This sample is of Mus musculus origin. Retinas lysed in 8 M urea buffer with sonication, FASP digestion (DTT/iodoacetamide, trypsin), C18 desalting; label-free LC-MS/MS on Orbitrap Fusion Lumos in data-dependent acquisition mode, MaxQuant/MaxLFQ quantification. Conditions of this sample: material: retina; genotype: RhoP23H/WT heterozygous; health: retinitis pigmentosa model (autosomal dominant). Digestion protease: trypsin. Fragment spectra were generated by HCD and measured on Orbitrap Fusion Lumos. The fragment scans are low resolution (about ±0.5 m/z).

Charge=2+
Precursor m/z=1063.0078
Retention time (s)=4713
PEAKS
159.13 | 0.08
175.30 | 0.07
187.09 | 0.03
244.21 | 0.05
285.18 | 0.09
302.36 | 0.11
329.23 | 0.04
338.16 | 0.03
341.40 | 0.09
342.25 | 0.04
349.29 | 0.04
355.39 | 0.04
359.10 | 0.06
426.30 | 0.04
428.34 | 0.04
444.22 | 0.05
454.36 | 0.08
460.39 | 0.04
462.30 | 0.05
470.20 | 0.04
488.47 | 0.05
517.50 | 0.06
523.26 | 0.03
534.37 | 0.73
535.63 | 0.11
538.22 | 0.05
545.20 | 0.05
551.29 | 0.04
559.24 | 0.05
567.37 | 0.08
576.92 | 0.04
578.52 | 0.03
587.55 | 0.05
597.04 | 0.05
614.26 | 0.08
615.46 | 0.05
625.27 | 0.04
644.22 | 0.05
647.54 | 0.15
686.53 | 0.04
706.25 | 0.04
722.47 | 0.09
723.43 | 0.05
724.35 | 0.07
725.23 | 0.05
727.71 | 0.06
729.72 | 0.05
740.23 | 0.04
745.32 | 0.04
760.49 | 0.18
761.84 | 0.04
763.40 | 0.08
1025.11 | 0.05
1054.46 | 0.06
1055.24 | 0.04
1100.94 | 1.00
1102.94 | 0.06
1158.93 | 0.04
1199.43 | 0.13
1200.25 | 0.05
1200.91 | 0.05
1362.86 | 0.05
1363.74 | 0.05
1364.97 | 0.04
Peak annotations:
175.30	y1
285.18	b2-NH3
302.36	b2
338.16	y2
341.40	b3-H2O
359.10	b3
460.39	a4
470.20	b4-H2O
488.47	b4
534.37	y4
545.20	b5
614.26	b6-H2O
647.54	y5
745.32	b7-H2O
760.49	y6
763.40	b7
1100.94	y9
1362.86	y11
1363.74	y11 isotope
Potential peptides:
#1 WN[Deamidated]GEGSMYVPQDLLPVYR, high, 98%
Modified residues: deamidation on N2
Calculated mass: 2123.9986 Da
Mass error: +1.1 ppm
Cleavages seen: 11 of 17
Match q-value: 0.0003
Protein match: Pyridoxal kinase (Pdxk, Q8K183)